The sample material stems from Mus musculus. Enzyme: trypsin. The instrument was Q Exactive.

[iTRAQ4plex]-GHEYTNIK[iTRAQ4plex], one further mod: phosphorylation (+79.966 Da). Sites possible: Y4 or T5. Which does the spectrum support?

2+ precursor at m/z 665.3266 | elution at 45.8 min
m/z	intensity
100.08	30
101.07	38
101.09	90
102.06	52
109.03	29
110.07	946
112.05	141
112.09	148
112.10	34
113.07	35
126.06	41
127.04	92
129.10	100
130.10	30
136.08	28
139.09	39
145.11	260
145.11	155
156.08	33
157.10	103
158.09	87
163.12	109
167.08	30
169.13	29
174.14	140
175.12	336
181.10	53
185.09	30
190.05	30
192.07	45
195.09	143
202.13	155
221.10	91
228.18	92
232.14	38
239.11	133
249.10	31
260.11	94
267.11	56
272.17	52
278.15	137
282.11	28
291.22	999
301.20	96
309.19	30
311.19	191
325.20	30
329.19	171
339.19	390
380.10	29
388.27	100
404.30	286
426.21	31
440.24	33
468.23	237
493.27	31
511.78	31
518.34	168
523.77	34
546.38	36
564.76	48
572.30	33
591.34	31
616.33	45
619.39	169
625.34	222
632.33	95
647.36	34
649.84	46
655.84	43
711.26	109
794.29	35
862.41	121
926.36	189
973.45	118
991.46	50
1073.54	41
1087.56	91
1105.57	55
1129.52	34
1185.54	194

The evidence from y4 at 619.39 and b4 at 711.26 fits Y4 and not T5. Y4 is the modified position, so the peptide reads [iTRAQ4plex]-GHEY[Phospho]TNIK[iTRAQ4plex].

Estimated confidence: confident, 99%
Annotation: 291.22: y1 +K[iTRAQ4plex], 404.30: y2 +I, 518.34: y3 +N, 619.39: y4 +T, 862.41: y5 +Y[Phospho], 991.46: y6 +E, 564.76: y7^2 +H, 202.13: b1 +[iTRAQ4plex]-G, 339.19: b2 +H, 468.23: b3 +E, 711.26: b4 +Y[Phospho], 926.36: b6 +TN, 973.45: y6-H2O, 794.29: b5-H2O, 174.14: a1, 311.19: a2, 440.24: a3, 616.33: precursor-H3PO4^2, 239.11: internal-HE-CO, 249.10: internal-HE-H2O, 267.11: internal-HE, 102.06: E immonium, 110.07: H immonium, 136.08: Y immonium, 145.11: whole tag